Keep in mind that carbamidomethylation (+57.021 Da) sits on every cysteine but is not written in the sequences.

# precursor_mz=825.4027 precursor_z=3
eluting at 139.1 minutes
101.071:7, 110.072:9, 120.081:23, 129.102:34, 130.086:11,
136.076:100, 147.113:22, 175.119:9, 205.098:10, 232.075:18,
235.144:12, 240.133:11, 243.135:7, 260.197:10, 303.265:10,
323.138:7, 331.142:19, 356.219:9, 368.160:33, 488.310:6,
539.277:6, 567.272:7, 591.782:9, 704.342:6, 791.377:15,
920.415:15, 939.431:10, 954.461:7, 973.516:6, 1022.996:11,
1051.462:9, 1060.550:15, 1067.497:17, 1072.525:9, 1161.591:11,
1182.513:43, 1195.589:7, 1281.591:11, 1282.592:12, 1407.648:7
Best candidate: ACVVHGSDLKDMTSEQLDDILK
Est. probability: 0.99
Mods: only the fixed ones; Chemical formula: C103H172N28O38S2; Calculated mass: 2473.1829 Da; Bonds covered: 14 of 21; Organism: Homo sapiens; Measured neutral mass: 2473.186 Da
Annotated peaks: 101.071 -> Imm-Q; 110.072 -> Imm-H; 129.102 -> y1-H2O+; 130.086 -> y1-NH3+; 147.113 -> y1+; 232.075 -> b2+; 260.197 -> y2+; 331.142 -> b3+; 488.310 -> y4+; 539.277 -> a5+; 567.272 -> b5+; 591.782 -> b11++; 704.342 -> y12++; 939.431 -> b9+; 954.461 -> y17++; 973.516 -> y8+; 1022.996 -> y18++; 1051.462 -> b19++; 1060.550 -> y9+; 1072.525 -> y19++; 1161.591 -> y10+; 1407.648 -> y12+
Probable co-eluting peptide: FGYVDFESAEDLEK (2+, m/z 824.87): 205.098 -> b2+; 368.160 -> b3+; 791.377 -> y7+; 920.415 -> y8+; 1182.513 -> y10+; 1281.591 -> y11+

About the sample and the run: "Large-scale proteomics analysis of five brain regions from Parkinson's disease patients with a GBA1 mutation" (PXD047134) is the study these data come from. This sample is of Homo sapiens origin. Sample conditions: material: brain tissue; clinical group: control. Protein digestion was performed with trypsin. The instrument in this experiment was Q Exactive HF; ions were fragmented by HCD.